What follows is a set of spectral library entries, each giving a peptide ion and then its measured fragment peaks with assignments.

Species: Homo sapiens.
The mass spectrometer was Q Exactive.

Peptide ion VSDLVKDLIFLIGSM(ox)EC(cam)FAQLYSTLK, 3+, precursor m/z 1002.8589
229.117 76 internal-DL
261.158 24 internal-IF
277.084 22 internal-M(ox)E
328.185 100 internal-DLV
361.243 26 y(3)
415.217 35 b(4)
441.270 32
442.274 39
448.276 67 y(4)
551.827 24
554.351 25
565.825 27 b(10)^2+
589.301 22
611.339 64 y(5)
617.362 26
724.422 29 y(6)
774.368 32
823.413 63
824.412 72
852.479 29 y(7)
870.487 40 b(8)
923.517 49 y(8)
938.436 24
981.518 20 prec-CH4SO^3+
981.874 23
983.579 46 b(9)
1070.594 43 y(9)
1087.516 27
1130.638 46 b(10)
1169.571 27
1201.560 24
1226.107 27
1230.614 42 y(10)
1243.726 43 b(11)
1359.652 52 y(11)
1472.673 25
1646.761 22
1647.736 25
1650.750 32 y(14)
1651.759 38 y(14) isotope
Reliability: high